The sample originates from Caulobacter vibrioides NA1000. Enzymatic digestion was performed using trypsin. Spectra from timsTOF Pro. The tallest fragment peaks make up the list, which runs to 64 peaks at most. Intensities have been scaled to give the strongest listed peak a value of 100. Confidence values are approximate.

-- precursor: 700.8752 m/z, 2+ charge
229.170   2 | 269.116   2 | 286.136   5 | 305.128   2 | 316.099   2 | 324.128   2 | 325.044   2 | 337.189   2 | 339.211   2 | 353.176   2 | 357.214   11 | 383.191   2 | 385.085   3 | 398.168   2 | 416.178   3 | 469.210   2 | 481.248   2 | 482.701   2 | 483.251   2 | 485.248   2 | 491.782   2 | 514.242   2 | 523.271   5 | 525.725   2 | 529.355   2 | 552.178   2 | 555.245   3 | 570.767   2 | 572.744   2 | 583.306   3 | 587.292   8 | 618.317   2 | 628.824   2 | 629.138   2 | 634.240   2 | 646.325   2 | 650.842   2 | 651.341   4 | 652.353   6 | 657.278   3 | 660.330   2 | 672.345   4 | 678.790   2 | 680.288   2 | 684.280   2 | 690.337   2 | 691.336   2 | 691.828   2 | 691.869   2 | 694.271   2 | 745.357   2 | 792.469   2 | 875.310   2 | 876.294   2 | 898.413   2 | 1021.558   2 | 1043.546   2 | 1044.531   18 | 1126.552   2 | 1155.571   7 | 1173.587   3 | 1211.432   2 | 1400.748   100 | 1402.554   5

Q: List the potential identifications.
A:
* VKEPQ[Deamidated]KVEWEK: 0.90

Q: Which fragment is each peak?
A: 357.214: b3 | 583.306: b5 | 587.292: y9^2 | 651.341: y10^2 | 672.345: y5-H2O | 690.337: y5 | 691.869: p-H2O^2 | 792.469: b7-H2O | 1044.531: y8 | 1155.571: y9-H2O | 1173.587: y9

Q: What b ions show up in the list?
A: b3 and b5.

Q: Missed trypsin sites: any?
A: Number missed: 2, directly after K2 and K6.

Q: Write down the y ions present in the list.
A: y5, y8, y9 and y10.

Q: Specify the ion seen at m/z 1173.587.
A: That's y9 at m/z 1173.587, in other words the last 9 residues (EPQKVEWEK), charge 1+.